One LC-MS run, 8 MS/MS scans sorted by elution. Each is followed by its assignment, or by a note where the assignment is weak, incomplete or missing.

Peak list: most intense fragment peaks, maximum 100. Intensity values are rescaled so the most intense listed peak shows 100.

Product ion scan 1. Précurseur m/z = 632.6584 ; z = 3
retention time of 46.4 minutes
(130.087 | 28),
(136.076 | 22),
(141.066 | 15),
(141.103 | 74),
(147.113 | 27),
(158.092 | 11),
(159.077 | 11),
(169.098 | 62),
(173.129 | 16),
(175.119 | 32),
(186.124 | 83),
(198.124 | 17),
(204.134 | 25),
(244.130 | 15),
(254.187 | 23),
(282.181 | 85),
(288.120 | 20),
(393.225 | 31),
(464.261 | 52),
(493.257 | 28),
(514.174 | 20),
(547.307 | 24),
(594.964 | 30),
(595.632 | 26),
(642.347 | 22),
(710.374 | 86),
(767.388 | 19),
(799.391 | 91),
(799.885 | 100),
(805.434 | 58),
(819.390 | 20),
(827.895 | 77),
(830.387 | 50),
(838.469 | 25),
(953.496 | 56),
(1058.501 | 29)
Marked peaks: 147.11 (y1 +K) | 547.31 (y5) | 710.37 (y6 +Y) | 838.47 (y7 +K) | 953.50 (y8 +D) | 799.39 (y14²⁺) | 830.39 (b7) | 1058.50 (b9 +LD) | 130.09 (y1-NH3) | 282.18 (b2-NH3) | 141.10 (b2-H2O²⁺) | 141.07 (int GT-H2O) | 159.08 (int GT) | 186.12 (int KG) | 244.13 (int DK) | 288.12 (int GTE) | 136.08 (immonium Y) | 799.89 (y14²⁺ isotope)
Shortlist: {"(+57.02)-LKGTEDELDKYSEALK": 0.25, "LKGTEDE(+57.02)LDKYSEALK": 0.15, "LKGTE(+57.02)DELDKYSEALK": 0.15, "LKGTED(+57.02)ELDKYSEALK": 0.10}
The peaks do not settle the modification site.

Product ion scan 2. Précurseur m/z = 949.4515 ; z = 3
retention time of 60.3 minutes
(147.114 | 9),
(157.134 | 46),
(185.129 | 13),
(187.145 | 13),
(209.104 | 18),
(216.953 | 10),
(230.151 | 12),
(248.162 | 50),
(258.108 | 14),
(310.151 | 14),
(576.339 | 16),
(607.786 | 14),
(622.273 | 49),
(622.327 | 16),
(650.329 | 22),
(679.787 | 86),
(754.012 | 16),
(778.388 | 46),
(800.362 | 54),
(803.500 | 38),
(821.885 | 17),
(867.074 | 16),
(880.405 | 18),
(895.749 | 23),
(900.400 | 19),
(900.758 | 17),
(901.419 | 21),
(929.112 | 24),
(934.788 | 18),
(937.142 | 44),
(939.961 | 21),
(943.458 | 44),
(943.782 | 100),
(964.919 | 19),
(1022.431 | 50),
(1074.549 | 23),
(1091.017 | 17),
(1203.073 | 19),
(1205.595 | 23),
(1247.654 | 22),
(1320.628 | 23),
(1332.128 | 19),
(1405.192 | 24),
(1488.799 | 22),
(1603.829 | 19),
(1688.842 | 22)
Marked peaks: 147.11 (y1 +K) | 248.16 (y2 +T) | 576.34 (y5 +NTL) | 803.50 (y7 +KV) | 1247.65 (y11) | 1488.80 (y13 +LQ) | 1603.83 (y14 +D) | 1203.07 (y21²⁺) | 185.13 (b2 +AL) | 650.33 (b6) | 778.39 (b7 +Q) | 622.27 (b11²⁺) | 679.79 (b12²⁺ +D) | 800.36 (b14²⁺ +LQ) | 900.40 (b16²⁺ +AE) | 964.92 (b17²⁺ +E) | 1022.43 (b18²⁺ +D) | 230.15 (y2-H2O) | 157.13 (a2) | 943.46 (parent-H2O³⁺) | 943.78 (parent-NH3³⁺) | 209.10 (int AH) | 258.11 (int QE)
Shortlist: {"ALQEAHQQALDDLQAEEDKVNTLTK with a calcium ion in place of two protons (+37.947 Da); the site is not settled": 0.90}

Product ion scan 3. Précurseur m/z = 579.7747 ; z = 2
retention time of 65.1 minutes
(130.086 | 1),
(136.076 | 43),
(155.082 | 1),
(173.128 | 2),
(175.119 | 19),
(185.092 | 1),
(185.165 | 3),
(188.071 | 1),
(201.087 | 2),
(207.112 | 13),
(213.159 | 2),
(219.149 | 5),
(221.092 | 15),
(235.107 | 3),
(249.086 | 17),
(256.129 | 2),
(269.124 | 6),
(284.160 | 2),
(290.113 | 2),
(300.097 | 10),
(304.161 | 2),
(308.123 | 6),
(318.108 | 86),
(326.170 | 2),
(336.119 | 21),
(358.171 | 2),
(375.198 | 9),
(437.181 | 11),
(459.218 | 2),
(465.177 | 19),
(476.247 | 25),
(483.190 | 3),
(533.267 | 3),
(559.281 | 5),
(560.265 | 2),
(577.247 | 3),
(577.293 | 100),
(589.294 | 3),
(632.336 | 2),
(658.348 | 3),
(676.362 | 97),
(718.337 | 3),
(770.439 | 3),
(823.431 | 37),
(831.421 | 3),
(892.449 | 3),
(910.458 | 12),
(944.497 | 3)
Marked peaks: 175.12 (y1 +R) | 304.16 (y2 +E) | 375.20 (y3 +A) | 476.25 (y4 +T) | 577.29 (y5 +T) | 676.36 (y6 +V) | 823.43 (y7 +F) | 910.46 (y8 +S) | 249.09 (b2 +(+27.99)-GY) | 336.12 (b3 +S) | 483.19 (b4 +F) | 358.17 (y3-NH3) | 459.22 (y4-NH3) | 559.28 (y5-H2O) | 560.27 (y5-NH3) | 658.35 (y6-H2O) | 892.45 (y8-H2O) | 318.11 (b3-H2O) | 465.18 (b4-H2O) | 221.09 (a2) | 308.12 (a3) | 201.09 (int AE) | 207.11 (int SF-CO) | 235.11 (int SF) | 136.08 (immonium Y)
Shortlist: {"(+27.99)-GYSFVTTAER": 0.90}
PTMs: formylation on the N-terminus
Share of listed intensity explained: 88%
Backbone bonds with an ion: 8 of 9

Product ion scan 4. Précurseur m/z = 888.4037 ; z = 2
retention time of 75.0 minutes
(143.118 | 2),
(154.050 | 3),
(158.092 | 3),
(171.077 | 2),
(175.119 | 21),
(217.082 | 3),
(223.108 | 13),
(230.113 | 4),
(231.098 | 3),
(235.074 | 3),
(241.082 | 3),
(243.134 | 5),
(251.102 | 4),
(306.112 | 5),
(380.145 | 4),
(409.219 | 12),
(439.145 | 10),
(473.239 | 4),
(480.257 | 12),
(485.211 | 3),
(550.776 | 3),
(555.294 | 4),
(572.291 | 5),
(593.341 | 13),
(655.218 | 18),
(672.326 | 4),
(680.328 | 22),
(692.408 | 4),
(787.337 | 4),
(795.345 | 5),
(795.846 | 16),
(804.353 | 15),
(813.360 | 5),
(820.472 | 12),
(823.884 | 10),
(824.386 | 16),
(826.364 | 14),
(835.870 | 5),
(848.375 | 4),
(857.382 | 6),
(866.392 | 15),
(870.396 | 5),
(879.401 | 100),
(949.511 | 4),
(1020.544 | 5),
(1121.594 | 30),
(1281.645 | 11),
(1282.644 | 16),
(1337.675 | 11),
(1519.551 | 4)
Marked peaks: 175.12 (y1 +R) | 409.22 (y3 +SF) | 480.26 (y4 +A) | 593.34 (y5 +I) | 692.41 (y6 +V) | 820.47 (y7 +Q) | 949.51 (y8 +E) | 1020.54 (y9 +A) | 1121.59 (y10 +T) | 1337.68 (y12 +TD) | 823.88 (y15²⁺ +TAD(+21.98)) | 231.10 (b2 +ET) | 439.15 (b4 +AD(+21.98)) | 655.22 (b6 +TD) | 158.09 (y1-NH3) | 879.40 (parent-H2O²⁺) | 217.08 (int TD) | 824.39 (y15²⁺ isotope)
Shortlist: {"ETADTDTAEQVIASFR, carrying a sodium ion in place of a proton (+21.982 Da) at an undetermined site": 0.90}
Protein's organism: Mus musculus

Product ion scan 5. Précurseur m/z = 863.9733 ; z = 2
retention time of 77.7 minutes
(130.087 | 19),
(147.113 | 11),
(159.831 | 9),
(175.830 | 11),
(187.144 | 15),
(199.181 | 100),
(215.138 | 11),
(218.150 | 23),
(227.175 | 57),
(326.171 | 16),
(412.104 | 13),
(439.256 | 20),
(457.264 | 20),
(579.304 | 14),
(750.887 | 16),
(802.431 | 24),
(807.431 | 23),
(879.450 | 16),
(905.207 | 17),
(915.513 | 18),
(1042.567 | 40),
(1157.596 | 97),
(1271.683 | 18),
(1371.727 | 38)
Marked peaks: 147.11 (y1 +K) | 218.15 (y2 +A) | 1042.57 (y8) | 1157.60 (y9 +D) | 579.30 (y9²⁺) | 1371.73 (y11 +TI) | 750.89 (y12²⁺ +E) | 807.43 (y13²⁺ +L) | 227.18 (b2 +LL) | 457.26 (b4 +ET) | 130.09 (y1-NH3) | 439.26 (b4-H2O) | 199.18 (a2) | 187.14 (int TI-CO) | 215.14 (int TI)
Shortlist: {"LLETIDQLH(+57.02)LEFAK": 0.55, "LLETIDQLHLE(+57.02)FAK": 0.10}
The peaks do not settle the modification site.

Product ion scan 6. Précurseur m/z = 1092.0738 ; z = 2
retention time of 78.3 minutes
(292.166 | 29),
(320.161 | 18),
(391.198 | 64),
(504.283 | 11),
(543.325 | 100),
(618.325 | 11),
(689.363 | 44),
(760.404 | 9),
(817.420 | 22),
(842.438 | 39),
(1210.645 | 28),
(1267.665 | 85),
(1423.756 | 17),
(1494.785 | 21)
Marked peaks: 543.33 (y5) | 842.44 (y8 +PSD) | 1210.65 (y12) | 1267.67 (y13 +G) | 1423.76 (y15 +GV) | 1494.79 (y16 +A) | 320.16 (b2 +(+57.02)-VY) | 391.20 (b3 +A) | 504.28 (b4 +I) | 618.33 (b5 +N) | 689.36 (b6 +A) | 760.40 (b7 +A) | 817.42 (b8 +G) | 292.17 (a2)
Shortlist: {"(+57.02)-VYAINAAGVGPASLPSDPVTAR": 0.75}

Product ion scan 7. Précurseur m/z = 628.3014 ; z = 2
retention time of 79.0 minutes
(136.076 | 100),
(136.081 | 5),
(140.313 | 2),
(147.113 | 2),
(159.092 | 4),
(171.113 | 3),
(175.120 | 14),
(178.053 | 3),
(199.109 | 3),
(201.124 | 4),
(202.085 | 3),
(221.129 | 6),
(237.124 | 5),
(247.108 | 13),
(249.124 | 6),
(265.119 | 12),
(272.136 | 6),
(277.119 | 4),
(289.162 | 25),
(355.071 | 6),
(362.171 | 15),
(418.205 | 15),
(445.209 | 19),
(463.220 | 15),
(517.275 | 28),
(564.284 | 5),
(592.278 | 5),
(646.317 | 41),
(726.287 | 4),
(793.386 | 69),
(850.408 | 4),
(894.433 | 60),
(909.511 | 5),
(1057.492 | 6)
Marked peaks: 175.12 (y1 +R) | 289.16 (y2 +N) | 418.21 (y3 +E) | 517.28 (y4 +V) | 646.32 (y5 +E) | 793.39 (y6 +F) | 894.43 (y7 +T) | 1057.49 (y8 +Y) | 199.11 (b2 +(+27.99)-GL) | 362.17 (b3 +Y) | 463.22 (b4 +T) | 272.14 (y2-NH3) | 445.21 (b4-H2O) | 592.28 (b5-H2O) | 171.11 (a2) | 221.13 (int TF-CO) | 237.12 (int YT-CO) | 247.11 (int YT-H2O) | 249.12 (int TF) | 265.12 (int YT) | 277.12 (int FE) | 136.08 (immonium Y)
Shortlist: {"(+27.99)-GLYTFEVENR": 0.90}
PTMs: formylation on the N-terminus
Share of listed intensity explained: 91%
Backbone bonds with an ion: 8 of 9
Protein's organism: Mus musculus

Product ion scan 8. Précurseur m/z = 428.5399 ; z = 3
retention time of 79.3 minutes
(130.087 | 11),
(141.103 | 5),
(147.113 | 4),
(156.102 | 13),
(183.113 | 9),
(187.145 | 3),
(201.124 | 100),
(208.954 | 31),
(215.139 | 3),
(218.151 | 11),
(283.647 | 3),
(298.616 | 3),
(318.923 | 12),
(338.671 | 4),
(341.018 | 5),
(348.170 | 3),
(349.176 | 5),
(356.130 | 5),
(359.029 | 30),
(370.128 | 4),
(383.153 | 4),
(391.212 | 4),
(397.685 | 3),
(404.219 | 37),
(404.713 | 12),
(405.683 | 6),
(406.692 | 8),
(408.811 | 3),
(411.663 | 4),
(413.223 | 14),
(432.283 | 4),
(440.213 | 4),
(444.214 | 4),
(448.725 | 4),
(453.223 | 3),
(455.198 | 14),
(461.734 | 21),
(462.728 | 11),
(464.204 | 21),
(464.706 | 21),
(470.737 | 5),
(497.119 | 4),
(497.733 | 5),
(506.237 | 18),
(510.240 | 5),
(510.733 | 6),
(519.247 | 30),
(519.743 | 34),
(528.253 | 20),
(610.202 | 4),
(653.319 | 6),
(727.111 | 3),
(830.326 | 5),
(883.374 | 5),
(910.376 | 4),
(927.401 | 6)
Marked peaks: 147.11 (y1 +K) | 218.15 (y2 +A) | 432.28 (y4 +TL) | 470.74 (y8²⁺) | 528.25 (y9²⁺ +D) | 497.12 (b4) | 610.20 (b5 +L) | 130.09 (y1-NH3) | 461.73 (y8-H2O²⁺) | 519.25 (y9-H2O²⁺) | 519.74 (y9-NH3²⁺) | 201.12 (a2)
Shortlist: {"DIDDLELTLAK, carrying a calcium ion in place of two protons (+37.947 Da) at an undetermined site": 0.90}

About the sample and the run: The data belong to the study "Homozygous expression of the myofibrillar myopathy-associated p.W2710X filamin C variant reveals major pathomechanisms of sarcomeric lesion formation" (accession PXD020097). The sample material stems from Mus musculus. The study examines homozygous knock-in mice carrying the myofibrillar myopathy-associated filamin C p.W2711X truncation to uncover mechanisms of sarcomeric lesion formation. Type I and type II fibers were laser-microdissected from soleus muscle of homozygous and wild-type mice and compared by label-free spectral-counting proteomics. The sample: material: soleus muscle fiber sarcoplasm, laser-microdissected; extract: tryptic digest. The digestion used trypsin. Spectrometer: Q Exactive.